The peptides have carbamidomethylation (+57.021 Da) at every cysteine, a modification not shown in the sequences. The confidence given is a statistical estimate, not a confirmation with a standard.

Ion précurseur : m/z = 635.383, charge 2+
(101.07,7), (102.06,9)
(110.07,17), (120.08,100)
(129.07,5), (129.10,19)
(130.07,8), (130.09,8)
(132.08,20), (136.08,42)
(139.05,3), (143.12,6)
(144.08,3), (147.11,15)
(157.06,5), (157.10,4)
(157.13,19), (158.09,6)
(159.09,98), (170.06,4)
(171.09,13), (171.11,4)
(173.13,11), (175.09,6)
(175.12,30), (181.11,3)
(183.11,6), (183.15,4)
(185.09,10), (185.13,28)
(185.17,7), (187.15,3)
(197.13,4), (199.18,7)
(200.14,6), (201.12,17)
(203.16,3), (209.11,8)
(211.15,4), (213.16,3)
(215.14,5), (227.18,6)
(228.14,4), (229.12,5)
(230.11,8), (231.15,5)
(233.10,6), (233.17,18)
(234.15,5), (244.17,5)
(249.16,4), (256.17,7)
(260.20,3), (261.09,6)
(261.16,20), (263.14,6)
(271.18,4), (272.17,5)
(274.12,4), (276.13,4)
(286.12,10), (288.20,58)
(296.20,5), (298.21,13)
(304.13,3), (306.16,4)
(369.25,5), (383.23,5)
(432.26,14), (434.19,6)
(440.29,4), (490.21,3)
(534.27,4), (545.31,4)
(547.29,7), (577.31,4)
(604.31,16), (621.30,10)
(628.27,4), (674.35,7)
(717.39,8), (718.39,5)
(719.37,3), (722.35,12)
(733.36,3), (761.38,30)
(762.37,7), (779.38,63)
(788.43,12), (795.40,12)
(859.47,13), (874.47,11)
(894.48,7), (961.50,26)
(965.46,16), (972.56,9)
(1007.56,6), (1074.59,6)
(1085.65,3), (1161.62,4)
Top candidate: ALILAALGN(deam)GTVR
ID confidence: 0.99
Modifications: deamidation on N9; Molecular formula: C56H100N16O17; Calculated monoisotopic mass: 1268.7452 Da; Matched intensity: 15%; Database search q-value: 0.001; Protein match: Pentafunctional AROM polypeptide (ARO1, Q5AME2); Location: 416-428; Neutral mass: 1268.751 Da; Order not fixed by the main ion series: A1-L2, G10-V12
Identified fragments: a2 157.13, y1-NH3 158.09, y1 175.12, b2 185.13, b3 298.21, y4 432.26, y5 547.29, y6 604.31, y7 717.39, y8 788.43, y9 859.47, y10 972.56

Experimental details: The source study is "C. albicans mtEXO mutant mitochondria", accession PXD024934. The biological source of the sample is Candida albicans. Sample conditions: material: isolated mitochondria; extract: FASP trypsin digest. The digest was prepared with trypsin. These are HCD spectra acquired on LTQ Orbitrap Elite.